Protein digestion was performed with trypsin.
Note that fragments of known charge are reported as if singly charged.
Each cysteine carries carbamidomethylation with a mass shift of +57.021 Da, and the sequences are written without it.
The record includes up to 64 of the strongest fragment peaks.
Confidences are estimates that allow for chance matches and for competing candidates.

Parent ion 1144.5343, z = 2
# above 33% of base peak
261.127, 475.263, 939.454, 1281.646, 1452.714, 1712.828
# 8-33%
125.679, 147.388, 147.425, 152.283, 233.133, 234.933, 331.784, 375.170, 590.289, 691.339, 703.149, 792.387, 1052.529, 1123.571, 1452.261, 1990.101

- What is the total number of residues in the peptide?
  The peptide is 22 residues long.

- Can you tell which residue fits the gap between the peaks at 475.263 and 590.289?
  A residue mass of 115.027, that of asparagine (N) with deamidation, matches the observed gap of 115.026.

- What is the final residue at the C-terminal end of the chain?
  Arginine, R.

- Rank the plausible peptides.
    M(+15.99)INSNPYGNGTAIFTTN(+0.98)GATAR [0.99]

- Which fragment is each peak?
  233.133  a2
261.127  b2
375.170  b3
475.263  y5
590.289  y6
691.339  y7
792.387  y8
939.454  y9
1052.529  y10
1123.571  y11
1281.646  y13
1452.714  y15
1712.828  y17

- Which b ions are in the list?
  b2 and b3.

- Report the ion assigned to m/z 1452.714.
  What appears at m/z 1452.714 is y15, namely the last 15 residues (GNGTAIFTTNGATAR), charge 1+.

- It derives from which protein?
  Probable methylmalonate-semialdehyde/malonate-semialdehyde dehydrogenase [acylating], mitochondrial (LOC118267546, A0A9R0DNF1, Spodoptera frugiperda), residues 402 to 423 (shared; other genes: 1).